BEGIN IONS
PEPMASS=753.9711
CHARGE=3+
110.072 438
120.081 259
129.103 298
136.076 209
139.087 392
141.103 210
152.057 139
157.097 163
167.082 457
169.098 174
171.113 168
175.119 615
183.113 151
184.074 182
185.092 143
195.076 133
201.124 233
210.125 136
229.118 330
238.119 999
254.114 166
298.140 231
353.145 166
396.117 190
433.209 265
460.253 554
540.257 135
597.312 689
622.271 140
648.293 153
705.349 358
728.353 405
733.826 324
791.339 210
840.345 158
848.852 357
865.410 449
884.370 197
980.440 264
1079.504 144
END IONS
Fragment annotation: {"H immonium": 110.072, "int GV-CO": 129.103, "int PA-CO": 141.103, "int GV": 157.097, "int PA": 169.098, "y1": 175.119, "a2": 201.124, "b2": 229.118, "b3-H3PO4": 298.140, "b3": 396.117, "y7++": 433.209, "y4": 460.253, "y9++": 540.257, "y5": 597.312, "y17+++": 622.271, "y11++": 648.293, "y6": 728.353, "y13++": 733.826, "y14++": 791.339, "y15-NH3++": 840.345, "y15++": 848.852, "y7": 865.410, "y16++": 884.370, "y8": 980.440, "y9": 1079.504}
Candidate: LDS(ph)PADDGNSEVDHMHGVER [very high, 99%]
Molecular formula: C87H135N28O39PS | Error: +0.7 ppm | Share of listed intensity explained: 64% | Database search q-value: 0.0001 | Taxon: Neurospora crassa

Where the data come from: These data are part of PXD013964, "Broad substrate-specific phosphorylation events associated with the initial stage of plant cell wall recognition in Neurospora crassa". The sample is from Neurospora crassa. Sample conditions: strain: FGSC 2489; genotype: wild type; medium: Vogel's salts, pre-grown on 2% sucrose; treatment: glucomannodextrins; dose: 2 mM; time: 2 minute; extract: IMAC phosphopeptide enrichment. Peptides were generated by digestion with trypsin. Instrument: Q Exactive.